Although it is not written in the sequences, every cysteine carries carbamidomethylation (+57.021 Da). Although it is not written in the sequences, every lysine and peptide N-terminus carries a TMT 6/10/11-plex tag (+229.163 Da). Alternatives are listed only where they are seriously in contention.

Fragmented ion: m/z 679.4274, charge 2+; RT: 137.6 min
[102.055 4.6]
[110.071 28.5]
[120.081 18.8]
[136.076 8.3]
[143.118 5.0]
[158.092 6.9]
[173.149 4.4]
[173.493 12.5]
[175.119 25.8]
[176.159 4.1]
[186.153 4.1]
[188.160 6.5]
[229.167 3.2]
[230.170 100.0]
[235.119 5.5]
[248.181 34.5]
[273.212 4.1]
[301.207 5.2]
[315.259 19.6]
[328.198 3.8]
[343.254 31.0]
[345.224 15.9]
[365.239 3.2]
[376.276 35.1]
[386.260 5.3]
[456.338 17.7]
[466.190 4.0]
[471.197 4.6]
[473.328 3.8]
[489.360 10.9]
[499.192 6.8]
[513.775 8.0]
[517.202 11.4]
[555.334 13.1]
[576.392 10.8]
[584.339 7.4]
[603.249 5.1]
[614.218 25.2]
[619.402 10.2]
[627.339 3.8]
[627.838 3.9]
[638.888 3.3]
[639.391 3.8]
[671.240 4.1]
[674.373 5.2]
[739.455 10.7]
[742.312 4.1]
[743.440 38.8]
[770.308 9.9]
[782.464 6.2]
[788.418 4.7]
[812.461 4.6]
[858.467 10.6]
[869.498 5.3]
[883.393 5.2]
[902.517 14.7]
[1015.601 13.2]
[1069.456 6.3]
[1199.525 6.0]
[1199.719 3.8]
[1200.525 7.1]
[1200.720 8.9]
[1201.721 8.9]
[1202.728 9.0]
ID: IIYYSLK, probability 45% or IYIYSLK, probability 30% or anything else, probability 25%
The order of two neighbouring residues is in doubt.
Observed mass: 1356.840 Da
Labelled peaks for the first candidate: 376.276 [y1], 489.360 [y2], 576.392 [y3], 739.455 [y4], 902.517 [y5], 1015.601 [y6], 343.254 [b1], 456.338 [b2], 619.402 [b3], 782.464 [b4], 869.498 [b5], 315.259 [a1], 136.076 [imm Y], 230.170 [tag ion]

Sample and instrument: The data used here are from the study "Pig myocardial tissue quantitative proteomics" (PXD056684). Material from Sus scrofa domesticus was analysed. Cleavage enzyme: trypsin. Run on Orbitrap Fusion, fragmented with HCD.